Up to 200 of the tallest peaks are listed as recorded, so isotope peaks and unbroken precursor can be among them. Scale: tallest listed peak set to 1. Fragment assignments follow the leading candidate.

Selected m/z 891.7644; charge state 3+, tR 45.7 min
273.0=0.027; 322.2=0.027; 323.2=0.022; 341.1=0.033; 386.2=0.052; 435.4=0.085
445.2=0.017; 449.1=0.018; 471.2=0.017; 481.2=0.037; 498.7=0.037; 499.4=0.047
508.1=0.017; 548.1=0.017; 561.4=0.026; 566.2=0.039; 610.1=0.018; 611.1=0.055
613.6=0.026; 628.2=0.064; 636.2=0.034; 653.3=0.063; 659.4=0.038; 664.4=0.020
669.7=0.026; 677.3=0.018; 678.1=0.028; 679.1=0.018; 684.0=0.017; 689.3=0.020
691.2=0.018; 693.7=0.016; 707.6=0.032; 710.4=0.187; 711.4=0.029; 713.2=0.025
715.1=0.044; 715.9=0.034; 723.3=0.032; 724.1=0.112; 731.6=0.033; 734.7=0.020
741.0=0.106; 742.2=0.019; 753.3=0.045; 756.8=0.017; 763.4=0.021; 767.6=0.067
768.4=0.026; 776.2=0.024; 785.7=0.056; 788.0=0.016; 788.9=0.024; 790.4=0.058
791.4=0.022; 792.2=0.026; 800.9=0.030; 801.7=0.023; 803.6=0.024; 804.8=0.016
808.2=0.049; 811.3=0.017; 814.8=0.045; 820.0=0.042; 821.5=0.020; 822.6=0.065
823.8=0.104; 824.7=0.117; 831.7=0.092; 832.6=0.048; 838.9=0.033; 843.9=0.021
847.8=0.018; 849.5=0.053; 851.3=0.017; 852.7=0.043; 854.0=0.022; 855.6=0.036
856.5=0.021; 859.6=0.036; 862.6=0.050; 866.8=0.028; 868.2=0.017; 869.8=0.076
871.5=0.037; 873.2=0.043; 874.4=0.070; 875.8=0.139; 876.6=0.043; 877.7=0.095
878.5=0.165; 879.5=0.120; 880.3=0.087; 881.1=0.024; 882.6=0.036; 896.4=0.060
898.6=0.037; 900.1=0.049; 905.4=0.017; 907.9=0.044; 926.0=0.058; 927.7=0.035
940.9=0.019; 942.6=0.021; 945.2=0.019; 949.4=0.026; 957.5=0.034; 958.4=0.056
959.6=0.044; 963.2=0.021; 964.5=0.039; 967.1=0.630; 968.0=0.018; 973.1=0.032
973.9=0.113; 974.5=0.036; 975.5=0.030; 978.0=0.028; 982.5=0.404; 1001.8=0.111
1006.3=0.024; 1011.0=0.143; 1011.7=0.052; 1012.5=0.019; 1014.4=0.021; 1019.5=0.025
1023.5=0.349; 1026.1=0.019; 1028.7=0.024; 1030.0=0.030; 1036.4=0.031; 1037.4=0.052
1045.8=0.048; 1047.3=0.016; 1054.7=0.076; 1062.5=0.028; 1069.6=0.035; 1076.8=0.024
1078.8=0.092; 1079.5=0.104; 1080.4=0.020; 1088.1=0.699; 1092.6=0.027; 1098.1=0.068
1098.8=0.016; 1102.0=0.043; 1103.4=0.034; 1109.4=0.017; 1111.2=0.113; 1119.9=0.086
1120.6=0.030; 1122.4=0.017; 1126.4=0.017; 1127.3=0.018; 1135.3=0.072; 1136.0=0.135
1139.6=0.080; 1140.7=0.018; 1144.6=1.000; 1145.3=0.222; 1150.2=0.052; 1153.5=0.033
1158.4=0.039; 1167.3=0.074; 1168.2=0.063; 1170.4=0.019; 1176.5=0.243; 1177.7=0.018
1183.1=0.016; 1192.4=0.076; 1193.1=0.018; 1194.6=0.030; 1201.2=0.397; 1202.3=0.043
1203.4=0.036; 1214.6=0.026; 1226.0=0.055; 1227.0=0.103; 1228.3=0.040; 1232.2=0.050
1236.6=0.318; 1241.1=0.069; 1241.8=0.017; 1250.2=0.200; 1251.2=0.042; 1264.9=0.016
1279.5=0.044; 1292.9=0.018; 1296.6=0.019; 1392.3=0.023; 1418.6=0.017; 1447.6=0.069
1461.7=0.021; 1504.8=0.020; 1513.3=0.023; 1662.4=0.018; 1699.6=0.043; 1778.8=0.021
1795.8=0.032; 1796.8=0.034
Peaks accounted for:
* 1144.6 = y21^2+
* 1088.1 = y20^2+
* 967.1 = y18^2+
* 982.5 = b19^2+
* 1201.2 = y22^2+
* 1023.5 = y19^2+
* 1236.6 = y23^2+
* 1176.5 = b23^2+
* 1250.2 = b24^2+
* 710.4 = y6
* 878.5 = b8
* 1011.0 = b20^2+
* 1136.0 = y21-NH3^2+ or y21-H2O^2+
* 879.5 = b8 13C
* 824.7 = y23^3+
* 973.9 = b19-H2O^2+ or b19-NH3^2+
* 1111.2 = b22-H2O^2+
* 831.7 = b17^2+
* 1119.9 = b22^2+
* 435.4 = y3
* 1139.6 = y9
* 1447.6 = b15
* 628.2 = b6
* 653.3 = y5
* 896.4 = y7
* 386.2 = b4
* 499.4 = b5
* 566.2 = y4
* 1796.8 = y17 13C
* 1795.8 = y17
* 711.4 = y6 13C
* 322.2 = y2
* 1140.7 = y9 13C
Top hit: SNAILEIHPGAGGTESQDWGSMLFR, probability 99%
Elemental formula: C116H177N33O38S
Precursor mass error: +2.3 ppm
Intensity explained: 50%
Bonds covered: 17 of 24
Precursor neutral mass: 2672.271 Da
Residues the ladder does not order: S1-N2, P9-E15

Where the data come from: The biological material was derived from Trichococcus patagoniensis. Sample details: strain: DSM 18806T; material: cells; treatment: growth at 30 °C; extract: French press lysate, in-gel tryptic digest; fraction: gel slice b. Digestion of the proteins employed trypsin. Instrument and fragmentation method: LTQ Orbitrap, CID. Fragment m/z values are accurate only to about 0.5.